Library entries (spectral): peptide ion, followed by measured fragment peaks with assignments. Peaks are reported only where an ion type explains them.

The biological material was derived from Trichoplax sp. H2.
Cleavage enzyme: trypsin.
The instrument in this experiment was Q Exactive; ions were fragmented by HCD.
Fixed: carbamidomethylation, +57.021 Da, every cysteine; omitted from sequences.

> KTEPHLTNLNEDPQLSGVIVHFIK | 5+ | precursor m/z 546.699
198.123 200 int. PQ-CO
215.137 114 y5+++
226.117 999 int. PQ
244.092 117 int. NE
260.196 187 y2
285.133 210 int. HF
339.201 193 int. PQL
359.192 160 b3
407.263 458 y3
446.601 553 y12+++
452.239 411 b8-H2O++
452.732 222 b8-NH3++
456.786 205 y8++
461.240 765 b8++
500.300 318 y9++
517.781 379 b9++
544.320 487 y4
566.287 116 b10-NH3++
574.802 349 b10++
582.324 205 int. PQLSGV
643.388 432 y5
669.395 303 y12++
669.898 307 y12++ M+1
687.831 113 b12-H2O++
696.843 334 b12++
706.388 123 b6
756.469 332 y6
912.555 119 y8
999.595 344 y9
1112.673 208 y10
Conf.: 0.99

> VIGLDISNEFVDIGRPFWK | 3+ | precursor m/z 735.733
159.090 53 W immonium
171.112 103 int. IG
185.164 999 a2
201.122 206 int. IS
213.158 290 b2
229.117 121 int. LD
244.091 76 int. NE
270.180 246 b3
286.138 245 int. GLD
331.122 66 int. SNE
333.189 61 y2
342.201 51 int. LDI
399.221 110 int. IGLD
577.314 108 y4
790.434 190 y6
797.898 120 y13++
854.437 75 y14++
903.519 202 y7
911.956 99 y15++
912.454 132 y15++ M+1
997.006 357 y17++
1018.540 215 y8
1117.616 125 y9
1264.680 147 y10
1507.764 58 y12
1594.786 62 y13
Conf.: 0.90

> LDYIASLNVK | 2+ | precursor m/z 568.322
84.081 160 K-NH3 immonium
86.097 999 L/I immonium
87.056 29 N immonium
129.102 341 y1-H2O
130.086 61 y1-NH3
136.075 590 Y immonium
147.112 145 y1
201.123 106 a2
229.118 98 b2
392.181 92 b3
560.334 29 y5
631.375 166 y6
744.452 62 y7
Conf.: 0.99